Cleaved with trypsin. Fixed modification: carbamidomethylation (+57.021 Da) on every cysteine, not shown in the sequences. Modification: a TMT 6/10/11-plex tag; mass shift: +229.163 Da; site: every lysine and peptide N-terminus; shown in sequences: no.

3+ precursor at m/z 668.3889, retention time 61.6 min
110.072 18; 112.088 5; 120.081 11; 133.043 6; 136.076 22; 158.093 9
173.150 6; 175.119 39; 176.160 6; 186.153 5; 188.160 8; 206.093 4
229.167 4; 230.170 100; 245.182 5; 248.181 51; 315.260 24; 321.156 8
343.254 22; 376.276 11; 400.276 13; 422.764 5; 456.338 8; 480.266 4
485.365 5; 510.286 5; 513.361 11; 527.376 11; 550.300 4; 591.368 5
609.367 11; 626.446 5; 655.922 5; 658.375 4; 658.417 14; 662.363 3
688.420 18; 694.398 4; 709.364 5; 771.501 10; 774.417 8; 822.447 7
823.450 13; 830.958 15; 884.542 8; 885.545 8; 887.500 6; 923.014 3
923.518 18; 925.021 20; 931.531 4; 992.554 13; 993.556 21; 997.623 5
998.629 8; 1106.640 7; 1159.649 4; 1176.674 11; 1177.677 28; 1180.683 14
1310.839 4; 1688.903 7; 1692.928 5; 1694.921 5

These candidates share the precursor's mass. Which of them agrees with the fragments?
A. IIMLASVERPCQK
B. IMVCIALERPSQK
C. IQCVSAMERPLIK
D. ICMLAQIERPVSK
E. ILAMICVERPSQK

E, namely ILAMICVERPSQK. Matching the b and y ions to the spectrum gives 6 for A, 8 for B, 4 for C, 3 for D and 14 for E.

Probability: 99%
Annotation: {"230.170": "whole tag", "315.260": "a1", "343.254": "b1", "688.420": "y4", "830.958": "y12 2+", "658.417": "b4", "376.276": "y1", "527.376": "b3", "771.501": "b5", "456.338": "b2", "774.417": "y11 2+", "822.447": "y12-NH3 2+", "133.043": "immonium C(cam)", "591.368": "y3", "112.088": "immonium R-NH3", "422.764": "y5 2+", "931.531": "b6", "1159.649": "b8", "658.375": "b9 2+"}
Likely interfering peptide: IGIIGGSGLYR (2+, m/z 667.90): y1 175.119, b2 400.276, b3 513.361, b4 626.446, y7 709.364, b8 884.542, y10 992.554, b9 997.623